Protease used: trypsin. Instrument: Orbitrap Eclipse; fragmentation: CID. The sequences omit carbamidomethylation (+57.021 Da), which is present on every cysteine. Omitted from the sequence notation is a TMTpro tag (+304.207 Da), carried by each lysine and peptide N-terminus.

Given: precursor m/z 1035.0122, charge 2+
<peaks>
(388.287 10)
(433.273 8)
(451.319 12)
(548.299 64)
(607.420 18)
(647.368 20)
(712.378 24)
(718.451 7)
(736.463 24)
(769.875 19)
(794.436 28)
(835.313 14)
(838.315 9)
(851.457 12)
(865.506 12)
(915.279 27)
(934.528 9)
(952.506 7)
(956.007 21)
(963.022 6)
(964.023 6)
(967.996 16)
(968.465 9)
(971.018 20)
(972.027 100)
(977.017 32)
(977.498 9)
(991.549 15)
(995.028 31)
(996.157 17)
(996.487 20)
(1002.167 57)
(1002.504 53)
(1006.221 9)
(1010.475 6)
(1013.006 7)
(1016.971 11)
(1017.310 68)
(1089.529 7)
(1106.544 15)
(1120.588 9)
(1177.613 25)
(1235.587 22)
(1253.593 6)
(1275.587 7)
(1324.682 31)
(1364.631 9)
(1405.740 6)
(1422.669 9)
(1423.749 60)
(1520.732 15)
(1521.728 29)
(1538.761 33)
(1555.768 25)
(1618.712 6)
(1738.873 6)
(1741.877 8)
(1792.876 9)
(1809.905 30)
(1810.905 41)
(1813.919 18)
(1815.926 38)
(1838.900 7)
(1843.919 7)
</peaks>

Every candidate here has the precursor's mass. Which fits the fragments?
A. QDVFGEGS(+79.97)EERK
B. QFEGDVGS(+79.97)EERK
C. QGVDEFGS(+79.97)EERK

QDVFGEGS(+79.97)EERK, option A.

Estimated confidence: 0.99
Fragment ions: 548.30: b2; 1423.75: y10-H3PO4; 1324.68: y9-H3PO4; 1521.73: y10; 794.44: b4; 1177.61: y8-H3PO4; 736.46: y3; 712.38: y10-H3PO4 2+; 1235.59: b9-H3PO4; 647.37: b3; 607.42: y2; 1106.54: b8-H3PO4; 991.55: y6-H3PO4; 1520.73: b11-H3PO4; 451.32: y1; 865.51: y4; 851.46: b5; 934.53: y5-H3PO4; 1422.67: y9; 1364.63: b10-H3PO4; 1120.59: y7-H3PO4; 433.27: b1; 1275.59: y8; 718.45: y3-H2O; 1089.53: y6; 1618.71: b11